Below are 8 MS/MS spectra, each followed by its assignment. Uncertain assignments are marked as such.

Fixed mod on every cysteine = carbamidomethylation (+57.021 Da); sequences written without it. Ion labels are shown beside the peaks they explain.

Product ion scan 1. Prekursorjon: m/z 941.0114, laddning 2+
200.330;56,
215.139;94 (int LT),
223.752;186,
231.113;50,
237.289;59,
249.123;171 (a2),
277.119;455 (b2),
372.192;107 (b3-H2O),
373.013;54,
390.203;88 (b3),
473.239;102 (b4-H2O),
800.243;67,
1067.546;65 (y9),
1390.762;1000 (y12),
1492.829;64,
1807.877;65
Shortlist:
1) EFLTPLLDRLHEDGLL (confidence 90%)

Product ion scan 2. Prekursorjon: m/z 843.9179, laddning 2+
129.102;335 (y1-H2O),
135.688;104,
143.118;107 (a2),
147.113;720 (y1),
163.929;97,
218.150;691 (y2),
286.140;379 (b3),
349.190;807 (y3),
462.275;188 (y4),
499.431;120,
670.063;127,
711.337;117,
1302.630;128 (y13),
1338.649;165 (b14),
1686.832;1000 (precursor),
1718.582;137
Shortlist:
1) VADVGCGHGASTILMAK (confidence 90%)

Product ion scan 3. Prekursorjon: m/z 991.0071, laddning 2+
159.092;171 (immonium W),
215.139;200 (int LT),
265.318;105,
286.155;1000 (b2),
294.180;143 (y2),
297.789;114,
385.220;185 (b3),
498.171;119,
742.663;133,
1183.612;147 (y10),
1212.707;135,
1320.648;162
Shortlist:
1) VWVFEHLTTDKETTFK (confidence 90%)

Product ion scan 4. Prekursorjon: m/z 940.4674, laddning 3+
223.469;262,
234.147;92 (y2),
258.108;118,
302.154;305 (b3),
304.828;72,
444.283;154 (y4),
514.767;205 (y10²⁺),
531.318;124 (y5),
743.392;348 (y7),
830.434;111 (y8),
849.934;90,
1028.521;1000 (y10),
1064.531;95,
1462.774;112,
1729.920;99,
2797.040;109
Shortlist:
1) VAMLM[Oxidation]LEDTRIELMEPTSPDSPISK (confidence 50%)
2) VAMLMLEDTRIELM[Oxidation]EPTSPDSPISK (confidence 40%)

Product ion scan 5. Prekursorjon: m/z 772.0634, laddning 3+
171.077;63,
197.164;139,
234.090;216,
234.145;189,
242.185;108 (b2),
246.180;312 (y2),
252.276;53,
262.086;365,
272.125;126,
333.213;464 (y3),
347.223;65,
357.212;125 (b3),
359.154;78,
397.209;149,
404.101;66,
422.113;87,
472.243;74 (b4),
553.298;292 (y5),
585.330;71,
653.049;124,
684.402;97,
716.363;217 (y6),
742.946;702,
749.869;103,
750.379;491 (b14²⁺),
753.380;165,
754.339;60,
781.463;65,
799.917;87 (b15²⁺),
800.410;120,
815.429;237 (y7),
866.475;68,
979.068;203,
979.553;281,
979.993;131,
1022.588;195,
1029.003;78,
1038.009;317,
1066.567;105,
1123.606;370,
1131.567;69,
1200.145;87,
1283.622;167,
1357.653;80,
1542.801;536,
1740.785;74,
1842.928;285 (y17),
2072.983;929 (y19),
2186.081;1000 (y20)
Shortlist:
1) KLDDGSTVREMGPIVYGYSVK (confidence 90%)

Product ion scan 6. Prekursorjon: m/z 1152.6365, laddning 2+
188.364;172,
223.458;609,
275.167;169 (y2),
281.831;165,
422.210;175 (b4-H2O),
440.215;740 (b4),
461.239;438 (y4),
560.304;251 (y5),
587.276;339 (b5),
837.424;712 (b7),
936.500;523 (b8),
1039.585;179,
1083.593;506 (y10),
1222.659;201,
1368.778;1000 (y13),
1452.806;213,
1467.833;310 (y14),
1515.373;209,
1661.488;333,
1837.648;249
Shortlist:
1) [Gln->pyro-Glu]-QNTLFIHVTLAPVLDVVGEQK (confidence 90%)

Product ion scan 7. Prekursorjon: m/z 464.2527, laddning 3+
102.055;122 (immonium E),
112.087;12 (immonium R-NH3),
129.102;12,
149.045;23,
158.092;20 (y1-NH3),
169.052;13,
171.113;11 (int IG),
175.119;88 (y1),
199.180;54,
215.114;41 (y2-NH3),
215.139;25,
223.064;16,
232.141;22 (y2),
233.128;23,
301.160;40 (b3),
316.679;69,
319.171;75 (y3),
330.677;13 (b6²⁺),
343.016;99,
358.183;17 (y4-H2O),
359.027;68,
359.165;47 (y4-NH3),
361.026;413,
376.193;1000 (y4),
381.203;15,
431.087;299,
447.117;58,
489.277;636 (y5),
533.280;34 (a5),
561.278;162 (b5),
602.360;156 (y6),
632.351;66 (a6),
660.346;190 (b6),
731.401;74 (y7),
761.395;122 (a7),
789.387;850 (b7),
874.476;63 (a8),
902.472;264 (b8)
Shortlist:
1) SGRPYVEIIGSGR (confidence 99%)

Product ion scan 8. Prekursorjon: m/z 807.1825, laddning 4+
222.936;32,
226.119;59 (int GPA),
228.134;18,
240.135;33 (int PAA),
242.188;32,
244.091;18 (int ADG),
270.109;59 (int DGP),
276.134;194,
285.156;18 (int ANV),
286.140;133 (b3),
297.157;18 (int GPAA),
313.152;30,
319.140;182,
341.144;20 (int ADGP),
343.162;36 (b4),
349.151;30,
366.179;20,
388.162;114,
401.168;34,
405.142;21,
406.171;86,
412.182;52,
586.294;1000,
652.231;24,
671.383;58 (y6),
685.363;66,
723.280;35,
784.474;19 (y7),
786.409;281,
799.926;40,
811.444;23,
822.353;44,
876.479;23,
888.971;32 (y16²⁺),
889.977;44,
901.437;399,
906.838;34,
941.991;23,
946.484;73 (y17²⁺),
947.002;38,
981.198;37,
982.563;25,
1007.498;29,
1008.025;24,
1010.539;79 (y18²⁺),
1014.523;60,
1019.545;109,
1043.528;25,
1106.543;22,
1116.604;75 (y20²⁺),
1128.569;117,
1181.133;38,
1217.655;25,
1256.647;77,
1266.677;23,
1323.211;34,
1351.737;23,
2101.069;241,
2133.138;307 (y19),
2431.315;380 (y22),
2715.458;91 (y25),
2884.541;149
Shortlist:
1) VADGPAANVAQVLKDTGAEMLLNYLPVGSRR (confidence 90%)

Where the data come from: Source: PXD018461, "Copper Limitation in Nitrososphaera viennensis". The sample derives from Nitrososphaera viennensis EN76. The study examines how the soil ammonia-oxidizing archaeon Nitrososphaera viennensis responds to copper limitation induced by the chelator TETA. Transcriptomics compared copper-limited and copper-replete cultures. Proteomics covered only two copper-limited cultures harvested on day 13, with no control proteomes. Digest: trypsin. The instrument was Q Exactive Plus. Processing: isotope clusters collapsed and converted to charge 1; other peaks left as measured.